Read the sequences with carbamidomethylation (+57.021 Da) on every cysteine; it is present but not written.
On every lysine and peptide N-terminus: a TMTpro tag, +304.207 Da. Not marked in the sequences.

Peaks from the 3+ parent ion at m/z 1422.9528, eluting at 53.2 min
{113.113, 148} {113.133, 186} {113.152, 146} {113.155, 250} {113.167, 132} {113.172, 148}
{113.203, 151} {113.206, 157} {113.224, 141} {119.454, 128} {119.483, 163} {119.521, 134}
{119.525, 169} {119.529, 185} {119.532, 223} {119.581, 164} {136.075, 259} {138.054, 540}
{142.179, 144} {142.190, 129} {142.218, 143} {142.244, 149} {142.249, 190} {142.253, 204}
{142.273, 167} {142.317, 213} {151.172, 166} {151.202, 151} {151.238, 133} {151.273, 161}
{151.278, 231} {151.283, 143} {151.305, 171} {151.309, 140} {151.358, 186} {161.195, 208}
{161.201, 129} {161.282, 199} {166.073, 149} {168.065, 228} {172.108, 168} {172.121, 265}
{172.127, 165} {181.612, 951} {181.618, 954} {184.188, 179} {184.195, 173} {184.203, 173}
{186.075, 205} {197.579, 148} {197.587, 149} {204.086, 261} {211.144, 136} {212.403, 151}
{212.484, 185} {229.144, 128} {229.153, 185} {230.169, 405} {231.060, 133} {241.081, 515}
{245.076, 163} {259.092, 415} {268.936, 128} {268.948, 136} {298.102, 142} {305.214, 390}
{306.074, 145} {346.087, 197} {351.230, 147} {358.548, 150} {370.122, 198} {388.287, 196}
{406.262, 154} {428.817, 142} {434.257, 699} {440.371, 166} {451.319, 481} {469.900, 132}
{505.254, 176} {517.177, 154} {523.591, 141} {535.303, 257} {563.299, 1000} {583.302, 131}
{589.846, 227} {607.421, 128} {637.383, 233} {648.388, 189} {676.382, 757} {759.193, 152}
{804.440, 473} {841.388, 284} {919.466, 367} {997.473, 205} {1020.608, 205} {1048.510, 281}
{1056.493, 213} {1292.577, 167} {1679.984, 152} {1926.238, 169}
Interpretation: EEIQDEEDDDDYVEEGEEEEEEEEGGLRGEK - 0.90
Modified residues: only the fixed ones | Molecular formula: C162[13C]14H266N38[15N]4O80 | Calculated monoisotopic mass: 4265.8388 Da | Precursor mass error: -0.5 ppm | Intensity explained: 27% | Taxon: Homo sapiens | Neutral mass: 4265.837 Da | Order not shown by the fragments: E7-D8, D9-E24, G25-R28, G29-E30
Matched peaks: {"Y immonium": 136.075, "tag ion": 305.214, "internal-DDD": 346.087, "a1": 406.262, "b1": 434.257, "y1": 451.319, "internal-EEEE": 517.177, "a2": 535.303, "b2": 563.299, "y3": 637.383, "a3": 648.388, "b3": 676.382, "b4": 804.440, "b5": 919.466, "y7": 1020.608, "b6": 1048.510, "b8": 1292.577}

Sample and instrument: Species of origin: Homo sapiens. Experimental condition: strain: RPE1; material: cells; tmt mix: wild type and Cdh1 mutant, barasertib and untreated. The proteins had been digested by trypsin. The peptide ions were fragmented by HCD; the mass spectrometer was Orbitrap Eclipse.